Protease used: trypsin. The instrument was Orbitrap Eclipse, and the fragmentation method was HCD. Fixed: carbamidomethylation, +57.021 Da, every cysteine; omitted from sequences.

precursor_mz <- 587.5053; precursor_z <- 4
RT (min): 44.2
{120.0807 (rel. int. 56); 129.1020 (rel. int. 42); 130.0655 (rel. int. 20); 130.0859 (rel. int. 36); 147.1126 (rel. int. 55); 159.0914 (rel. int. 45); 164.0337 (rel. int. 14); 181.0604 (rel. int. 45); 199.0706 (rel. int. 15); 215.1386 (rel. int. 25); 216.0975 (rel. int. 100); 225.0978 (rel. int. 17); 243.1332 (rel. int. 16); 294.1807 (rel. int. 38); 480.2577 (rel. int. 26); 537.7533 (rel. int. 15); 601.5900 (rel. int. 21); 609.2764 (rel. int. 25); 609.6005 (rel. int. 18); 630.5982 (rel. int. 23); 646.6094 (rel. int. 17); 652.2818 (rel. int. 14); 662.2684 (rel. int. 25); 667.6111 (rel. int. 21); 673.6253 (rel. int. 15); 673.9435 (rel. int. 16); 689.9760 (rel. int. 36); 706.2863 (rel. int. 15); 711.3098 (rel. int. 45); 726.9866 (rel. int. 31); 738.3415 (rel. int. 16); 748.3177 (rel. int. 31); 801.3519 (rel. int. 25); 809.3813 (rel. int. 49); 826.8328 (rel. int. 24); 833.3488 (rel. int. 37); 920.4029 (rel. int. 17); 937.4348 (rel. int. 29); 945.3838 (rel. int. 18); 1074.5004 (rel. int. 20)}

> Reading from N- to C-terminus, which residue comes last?
The residue is lysine (K).

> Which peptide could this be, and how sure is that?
{"SQLESHSDQNM(ox)HQAEEWFK": 0.99}

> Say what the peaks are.
y1 at 147.1126; y2 at 294.1807; y3 at 480.2577; y5 at 738.3415; y6 at 809.3813; y7 at 937.4348; y8 at 1074.5004; y8²⁺ at 537.7533; y13²⁺ at 833.3488; y14³⁺ at 601.5900; y15²⁺ at 945.3838; y15³⁺ at 630.5982; y17³⁺ at 711.3098; b2 at 216.0975; y1-H2O at 129.1020; y1-NH3 at 130.0859; y7-NH3 at 920.4029; y13-CH4SO²⁺ at 801.3519; b2-NH3 at 199.0706; internal-LE-CO at 215.1386; internal-SH at 225.0978; internal-LE at 243.1332; imm F at 120.0807; imm W at 159.0914

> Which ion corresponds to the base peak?
The ion b2 accounts for m/z 216.0975: the first 2 residues (SQ), charge 1+.

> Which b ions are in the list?
b2.